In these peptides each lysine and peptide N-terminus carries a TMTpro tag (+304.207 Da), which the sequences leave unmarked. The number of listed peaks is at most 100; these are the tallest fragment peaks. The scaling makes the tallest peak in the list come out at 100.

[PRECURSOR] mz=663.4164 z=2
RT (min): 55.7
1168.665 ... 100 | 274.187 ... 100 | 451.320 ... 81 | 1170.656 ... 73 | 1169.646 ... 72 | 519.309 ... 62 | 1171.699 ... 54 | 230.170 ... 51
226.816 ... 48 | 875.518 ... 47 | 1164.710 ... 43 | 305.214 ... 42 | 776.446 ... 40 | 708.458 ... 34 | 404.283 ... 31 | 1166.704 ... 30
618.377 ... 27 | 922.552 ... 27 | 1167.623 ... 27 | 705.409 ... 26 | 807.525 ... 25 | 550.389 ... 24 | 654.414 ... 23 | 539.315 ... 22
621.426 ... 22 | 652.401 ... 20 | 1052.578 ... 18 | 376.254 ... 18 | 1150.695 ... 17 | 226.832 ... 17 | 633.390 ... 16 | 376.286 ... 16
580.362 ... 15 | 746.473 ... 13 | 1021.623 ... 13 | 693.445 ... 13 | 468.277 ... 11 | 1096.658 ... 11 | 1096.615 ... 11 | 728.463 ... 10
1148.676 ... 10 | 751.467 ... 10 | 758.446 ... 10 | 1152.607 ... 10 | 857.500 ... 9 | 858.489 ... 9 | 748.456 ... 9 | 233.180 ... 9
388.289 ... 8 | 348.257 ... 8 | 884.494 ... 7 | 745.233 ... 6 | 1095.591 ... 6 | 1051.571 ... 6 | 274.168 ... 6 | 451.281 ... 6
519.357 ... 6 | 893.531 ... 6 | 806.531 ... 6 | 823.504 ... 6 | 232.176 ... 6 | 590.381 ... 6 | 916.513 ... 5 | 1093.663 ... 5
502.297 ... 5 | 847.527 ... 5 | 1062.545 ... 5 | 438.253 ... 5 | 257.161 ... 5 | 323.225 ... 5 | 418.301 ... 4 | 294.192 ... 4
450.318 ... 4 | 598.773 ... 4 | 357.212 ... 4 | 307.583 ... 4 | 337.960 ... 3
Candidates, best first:
1. VDVSAVK - 0.99
Elemental formula: C47[13C]14H106N10[15N]4O17 | Mass error: -2.2 ppm | Share of listed intensity explained: 35% | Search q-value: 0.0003 | Measured neutral mass: 1324.818 Da
Interpreted peaks:
m/z 451.320: y1 +K
m/z 550.389: y2 +V
m/z 621.426: y3 +A
m/z 708.458: y4 +S
m/z 807.525: y5 +V
m/z 922.552: y6 +D
m/z 404.283: b1 +V
m/z 519.309: b2 +D
m/z 618.377: b3 +V
m/z 705.409: b4 +S
m/z 776.446: b5 +A
m/z 875.518: b6 +V
m/z 857.500: b6-H2O
m/z 376.286: a1
m/z 590.381: a3
m/z 748.456: a5
m/z 654.414: precursor-H2O^2
m/z 357.212: int. VSAV
m/z 305.214: tag ion

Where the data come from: Enzyme: trypsin. Which instrument? Orbitrap Fusion Lumos.